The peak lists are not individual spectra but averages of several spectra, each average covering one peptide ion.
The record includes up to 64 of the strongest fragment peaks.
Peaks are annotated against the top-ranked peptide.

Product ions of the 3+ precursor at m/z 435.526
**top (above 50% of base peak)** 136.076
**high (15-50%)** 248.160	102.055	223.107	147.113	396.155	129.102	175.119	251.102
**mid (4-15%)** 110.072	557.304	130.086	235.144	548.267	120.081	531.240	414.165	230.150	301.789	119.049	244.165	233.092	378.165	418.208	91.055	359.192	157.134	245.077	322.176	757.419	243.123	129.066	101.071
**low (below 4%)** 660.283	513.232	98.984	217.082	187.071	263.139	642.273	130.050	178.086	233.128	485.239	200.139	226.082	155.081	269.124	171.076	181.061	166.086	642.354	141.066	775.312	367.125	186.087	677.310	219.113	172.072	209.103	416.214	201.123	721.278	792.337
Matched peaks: 147.11 (y1) | 248.16 (y2) | 548.27 (y5) | 677.31 (y6) | 792.34 (y7) | 251.10 (b2) | 414.17 (b3) | 513.23 (b4) | 129.10 (y1-H2O) | 130.09 (y1-NH3) | 230.15 (y2-H2O) | 359.19 (y3-H2O) | 416.21 (y4-H2O) | 209.10 (y4-NH3 2+) | 531.24 (y5-NH3) | 660.28 (y6-NH3) | 775.31 (y7-NH3) | 233.09 (b2-H2O) | 396.16 (b3-H2O) | 223.11 (a2) | 485.24 (a4) | 172.07 (int(NG)) | 187.07 (int(GE)) | 217.08 (int(DE-CO)) | 235.14 (int(YV-CO)) | 245.08 (int(DE)) | 263.14 (int(YV)) | 378.17 (int(YVD)) | 102.06 (E immonium) | 136.08 (Y immonium)
Leading candidate: YSYVDENGETK - 0.99
Elemental formula: C56H81N13O23
Protein: DNA-binding protein H-NS (hns, P0ACF8)

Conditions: Organism of origin: Escherichia coli. Fragmented using HCD.